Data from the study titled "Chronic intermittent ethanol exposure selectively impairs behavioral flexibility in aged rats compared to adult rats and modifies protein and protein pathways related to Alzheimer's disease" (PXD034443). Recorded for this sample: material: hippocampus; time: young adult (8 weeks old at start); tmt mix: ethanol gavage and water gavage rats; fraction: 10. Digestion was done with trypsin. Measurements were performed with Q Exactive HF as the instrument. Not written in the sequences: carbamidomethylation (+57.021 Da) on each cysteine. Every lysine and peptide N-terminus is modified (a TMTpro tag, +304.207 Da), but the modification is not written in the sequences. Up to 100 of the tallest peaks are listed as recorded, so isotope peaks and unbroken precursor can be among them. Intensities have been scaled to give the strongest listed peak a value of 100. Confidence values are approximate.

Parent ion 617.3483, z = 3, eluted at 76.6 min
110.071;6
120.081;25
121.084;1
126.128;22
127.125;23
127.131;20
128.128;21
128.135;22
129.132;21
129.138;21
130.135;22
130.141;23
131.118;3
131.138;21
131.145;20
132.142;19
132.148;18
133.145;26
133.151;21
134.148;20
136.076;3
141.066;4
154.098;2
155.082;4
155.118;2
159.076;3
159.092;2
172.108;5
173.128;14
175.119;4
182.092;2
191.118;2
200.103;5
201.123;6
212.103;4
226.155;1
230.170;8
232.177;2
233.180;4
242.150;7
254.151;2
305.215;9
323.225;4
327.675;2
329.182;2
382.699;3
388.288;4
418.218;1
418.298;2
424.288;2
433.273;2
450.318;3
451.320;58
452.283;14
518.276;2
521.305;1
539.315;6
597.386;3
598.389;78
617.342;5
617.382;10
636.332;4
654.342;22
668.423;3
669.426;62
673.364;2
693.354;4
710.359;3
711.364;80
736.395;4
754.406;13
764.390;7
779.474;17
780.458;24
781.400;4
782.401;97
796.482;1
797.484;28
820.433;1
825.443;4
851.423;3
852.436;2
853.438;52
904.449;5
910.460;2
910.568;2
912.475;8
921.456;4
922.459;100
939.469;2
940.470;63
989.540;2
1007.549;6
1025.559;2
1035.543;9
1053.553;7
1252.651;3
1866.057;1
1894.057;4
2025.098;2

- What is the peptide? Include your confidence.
  FSDGAASIQAFK
Confidence: near certain

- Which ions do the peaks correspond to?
    922.459 b7-H2O
  782.401 b5
  711.364 b4
  598.389 y2
  940.470 b7
  669.426 y3
  451.320 y1
  853.438 b6
  797.484 y4
  133.145 reporter
  120.081 immonium F
  780.458 y4-NH3
  127.125 reporter
  130.141 reporter
  126.128 reporter
  130.135 reporter
  128.135 reporter
  654.342 b3
  129.132 reporter
  133.151 reporter
  128.128 reporter
  129.138 reporter
  131.138 reporter
  127.131 reporter
  131.145 reporter
  134.148 reporter
  132.142 reporter
  132.148 reporter
  779.474 y4-H2O
  452.283 b1
  173.128 int SI-CO
  754.406 a5
  1035.543 b8-H2O
  305.215 whole tag
  912.475 a7
  242.150 int IQ
  764.390 b5-H2O
  1053.553 b8
  539.315 b2
  201.123 int SI
  200.103 int QA
  172.108 int QA-CO
  141.066 int AS-H2O
  636.332 b3-H2O
  693.354 b4-H2O
  825.443 a6
  159.076 int AS
  1252.651 b10
  329.182 int SIQ
  1025.559 a8
  424.288 a1
  910.568 y5
  121.084 immonium F iso1
  521.305 b2-H2O

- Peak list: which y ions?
  y1, y2, y3, y4 and y5.

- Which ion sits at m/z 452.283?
  m/z 452.283 = b1; the first residue (F), charge 1+.

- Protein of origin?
  Serine/threonine-protein kinase SIK3 (Sik3, M0RD40), residues 673 to 684 (shared; other genes: 1).

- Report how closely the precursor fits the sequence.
  Error in ppm: 0.0 (calculated m/z 617.3483).